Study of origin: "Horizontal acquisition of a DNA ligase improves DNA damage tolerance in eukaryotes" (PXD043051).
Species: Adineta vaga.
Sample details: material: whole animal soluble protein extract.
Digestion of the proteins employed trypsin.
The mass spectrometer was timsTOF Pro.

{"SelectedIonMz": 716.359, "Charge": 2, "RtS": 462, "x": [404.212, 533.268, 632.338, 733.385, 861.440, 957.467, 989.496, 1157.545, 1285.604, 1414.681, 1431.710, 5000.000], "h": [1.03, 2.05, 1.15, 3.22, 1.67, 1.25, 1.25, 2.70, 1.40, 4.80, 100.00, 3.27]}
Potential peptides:
1. TEEIREQAAEQK, 0.90
Modifications: none
Calculated mass: 1430.7001 Da
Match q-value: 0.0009
Neutral mass: 1430.703 Da
Assigned peaks: 404.212 [y_3] | 957.467 [b_8] | 1157.545 [b_10] | 1285.604 [b_11] | 1431.710 [parent]